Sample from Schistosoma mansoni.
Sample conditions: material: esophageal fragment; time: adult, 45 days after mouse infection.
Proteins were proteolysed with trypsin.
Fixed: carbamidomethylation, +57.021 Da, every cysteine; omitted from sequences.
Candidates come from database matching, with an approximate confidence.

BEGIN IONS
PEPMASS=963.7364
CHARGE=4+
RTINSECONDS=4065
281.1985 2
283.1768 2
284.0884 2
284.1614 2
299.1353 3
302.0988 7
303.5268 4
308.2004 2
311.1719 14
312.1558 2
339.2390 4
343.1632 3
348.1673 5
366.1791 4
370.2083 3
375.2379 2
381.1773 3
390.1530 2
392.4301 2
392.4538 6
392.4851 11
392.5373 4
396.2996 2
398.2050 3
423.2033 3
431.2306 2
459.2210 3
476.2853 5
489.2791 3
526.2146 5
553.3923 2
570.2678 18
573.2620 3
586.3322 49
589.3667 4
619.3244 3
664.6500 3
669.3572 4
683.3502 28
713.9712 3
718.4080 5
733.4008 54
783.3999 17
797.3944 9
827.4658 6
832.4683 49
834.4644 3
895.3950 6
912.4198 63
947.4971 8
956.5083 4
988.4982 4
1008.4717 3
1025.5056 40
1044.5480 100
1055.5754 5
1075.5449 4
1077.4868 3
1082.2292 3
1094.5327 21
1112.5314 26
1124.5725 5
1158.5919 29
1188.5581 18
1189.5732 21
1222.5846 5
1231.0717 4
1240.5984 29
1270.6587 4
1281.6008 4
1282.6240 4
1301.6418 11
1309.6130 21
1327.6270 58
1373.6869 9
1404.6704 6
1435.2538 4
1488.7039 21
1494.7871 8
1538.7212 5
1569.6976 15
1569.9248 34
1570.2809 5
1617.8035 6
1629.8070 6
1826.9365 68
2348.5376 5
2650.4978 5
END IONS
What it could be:
1. HLDGFLNDLSQSPNVSTSLPIKDSQNPDVFPNISR	0.99
Molecular formula: C168H263N47O57; Mass error: +1.0 ppm; Share of listed intensity explained: 72%; Bond coverage: 22 of 34; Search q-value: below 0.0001; Neutral mass: 3850.916 Da; Order taken from the database: H1-D3, P13-N14, V15-L19, P20-K22, S24-Q25, I33-R35
Ion assignments: int(SPN) at 299.1353 | int(PNV) at 311.1719 | int(PDV) at 312.1558 | int(PIK) at 339.2390 | int(LND) at 343.1632 | b3-H2O at 348.1673 | b3 at 366.1791 | y3 at 375.2379 | int(SPNV) at 398.2050 | b4 at 423.2033 | int(KDSQ) at 459.2210 | y4 at 489.2791 | b5 at 570.2678 | y5 at 586.3322 | int(PIKDSQ) at 669.3572 | b6 at 683.3502 | y6 at 733.4008 | b7 at 797.3944 | y7 at 832.4683 | b8-NH3 at 895.3950 | b8 at 912.4198 | y8 at 947.4971 | b9-NH3 at 1008.4717 | b9 at 1025.5056 | y9 at 1044.5480 | b10-H2O at 1094.5327 | b10 at 1112.5314 | y10 at 1158.5919 | b11-H2O at 1222.5846 | b11 at 1240.5984 | b12-H2O at 1309.6130 | b12 at 1327.6270 | y12 at 1373.6869 | y13 at 1488.7039 | b14 at 1538.7212 | y16 at 1826.9365